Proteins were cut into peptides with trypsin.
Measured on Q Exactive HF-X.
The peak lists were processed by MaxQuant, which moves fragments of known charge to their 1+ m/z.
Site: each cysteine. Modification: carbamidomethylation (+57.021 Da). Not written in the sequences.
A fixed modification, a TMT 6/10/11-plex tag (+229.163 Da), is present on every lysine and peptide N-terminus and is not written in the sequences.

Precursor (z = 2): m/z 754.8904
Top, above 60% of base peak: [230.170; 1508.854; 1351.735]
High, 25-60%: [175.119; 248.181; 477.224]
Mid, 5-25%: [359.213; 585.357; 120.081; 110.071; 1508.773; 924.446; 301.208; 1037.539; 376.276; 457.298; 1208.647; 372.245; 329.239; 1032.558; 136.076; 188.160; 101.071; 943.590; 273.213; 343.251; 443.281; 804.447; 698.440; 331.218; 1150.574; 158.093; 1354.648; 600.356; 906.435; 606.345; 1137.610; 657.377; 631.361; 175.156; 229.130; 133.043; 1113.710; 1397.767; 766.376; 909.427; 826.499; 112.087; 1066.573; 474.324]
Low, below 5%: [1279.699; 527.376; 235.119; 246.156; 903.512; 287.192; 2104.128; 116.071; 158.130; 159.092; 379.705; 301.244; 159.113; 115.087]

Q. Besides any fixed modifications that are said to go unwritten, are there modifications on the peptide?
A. No, there is none to report.

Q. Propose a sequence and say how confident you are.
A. EIQGFLDCAAR
Conf.: near certain

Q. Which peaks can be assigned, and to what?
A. tag ion (230.170) | y1 (175.119) | y4 (477.224) | b1 (359.213) | immonium F (120.081) | prec (1508.773) | b7 (1032.558) | immonium Q (101.071) | b5 (804.447) | a1 (331.218) | y10 (1150.574) | y1-17 (158.093) | b3 (600.356) | b4 (657.377) | y2-17 (229.130) | immonium C(cam) (133.043) | y8 (909.427) | immonium R-17 (112.087) | y2 (246.156)

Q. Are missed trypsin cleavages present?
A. No missed sites.